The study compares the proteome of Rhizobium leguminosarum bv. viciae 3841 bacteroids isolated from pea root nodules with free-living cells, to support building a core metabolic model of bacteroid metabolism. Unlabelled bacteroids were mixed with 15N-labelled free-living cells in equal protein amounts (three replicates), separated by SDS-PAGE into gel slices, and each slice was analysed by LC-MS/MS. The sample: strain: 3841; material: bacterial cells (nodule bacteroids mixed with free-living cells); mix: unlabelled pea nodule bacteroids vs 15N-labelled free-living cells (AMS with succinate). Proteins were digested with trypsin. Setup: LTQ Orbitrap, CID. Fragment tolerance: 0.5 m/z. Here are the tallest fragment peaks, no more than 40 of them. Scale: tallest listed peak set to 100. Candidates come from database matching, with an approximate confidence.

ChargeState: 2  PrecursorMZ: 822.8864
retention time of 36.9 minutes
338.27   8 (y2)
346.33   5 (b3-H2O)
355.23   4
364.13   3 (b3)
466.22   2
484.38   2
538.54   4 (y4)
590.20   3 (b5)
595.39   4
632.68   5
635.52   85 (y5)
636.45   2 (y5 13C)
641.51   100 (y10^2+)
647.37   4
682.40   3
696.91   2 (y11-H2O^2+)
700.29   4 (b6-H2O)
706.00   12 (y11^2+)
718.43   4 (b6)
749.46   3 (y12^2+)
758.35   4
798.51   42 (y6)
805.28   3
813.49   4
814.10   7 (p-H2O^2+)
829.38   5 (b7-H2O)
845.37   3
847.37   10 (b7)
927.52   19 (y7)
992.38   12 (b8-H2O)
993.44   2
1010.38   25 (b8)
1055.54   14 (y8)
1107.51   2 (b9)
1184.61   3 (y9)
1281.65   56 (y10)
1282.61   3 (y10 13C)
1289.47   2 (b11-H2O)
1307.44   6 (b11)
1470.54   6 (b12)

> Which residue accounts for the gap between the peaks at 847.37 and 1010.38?
The separation is 163.01, consistent with tyrosine (Y) at residue mass 163.06.

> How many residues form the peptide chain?
A total of 13 residues.

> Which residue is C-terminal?
R, that is, arginine.

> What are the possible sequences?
{"FSEPEQEYPSLYR": "99%"}

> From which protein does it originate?
GFO/IDH/MocA family oxidoreductase (RL1574, Q1MIZ1), residues 258 to 270.

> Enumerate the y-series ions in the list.
y2, y4, y5, y6, y7, y8, y9, y10, y11 and y12.

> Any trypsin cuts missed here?
It has none.